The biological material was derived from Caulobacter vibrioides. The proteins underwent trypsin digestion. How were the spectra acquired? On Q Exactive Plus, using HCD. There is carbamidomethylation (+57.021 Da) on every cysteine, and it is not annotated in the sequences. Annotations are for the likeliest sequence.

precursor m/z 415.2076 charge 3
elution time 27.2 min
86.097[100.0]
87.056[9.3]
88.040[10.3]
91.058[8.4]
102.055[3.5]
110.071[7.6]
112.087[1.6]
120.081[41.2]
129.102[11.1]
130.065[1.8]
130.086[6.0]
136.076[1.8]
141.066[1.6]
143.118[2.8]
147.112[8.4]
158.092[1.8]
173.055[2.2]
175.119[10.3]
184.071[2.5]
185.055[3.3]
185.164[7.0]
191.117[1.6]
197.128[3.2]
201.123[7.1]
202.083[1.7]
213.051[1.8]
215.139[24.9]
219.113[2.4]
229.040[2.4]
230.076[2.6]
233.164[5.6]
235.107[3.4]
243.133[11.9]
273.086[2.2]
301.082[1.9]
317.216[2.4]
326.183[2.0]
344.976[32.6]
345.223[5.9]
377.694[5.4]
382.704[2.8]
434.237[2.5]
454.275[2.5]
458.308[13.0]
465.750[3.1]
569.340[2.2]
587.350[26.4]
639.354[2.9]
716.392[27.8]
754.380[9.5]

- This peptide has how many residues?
  It has 11 residues.

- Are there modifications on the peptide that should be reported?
  None to report.

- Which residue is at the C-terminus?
  K, that is, lysine.

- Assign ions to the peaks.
  147.112 [y1 +K] | 317.216 [y3 +GL] | 454.275 [y4 +H] | 639.354 [y6 +NA] | 754.380 [y7 +D] | 377.694 [y7^2+] | 434.237 [y8^2+ +L] | 230.076 [b2 +ND] | 129.102 [y1-18] | 130.086 [y1-17] | 213.051 [b2-17] | 87.056 [a1] | 202.083 [a2] | 86.097 [immonium L/I] | 88.040 [immonium D] | 110.071 [immonium H] | 120.081 [immonium F]

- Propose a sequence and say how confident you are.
  NDFLDNAHGLK [99%]
Probable second peptide in the scan: IEELGLR (2+), giving 175.119 [y1] | 243.133 [b2] | 345.223 [y3] | 458.308 [y4] | 587.350 [y5] | 716.392 [y6]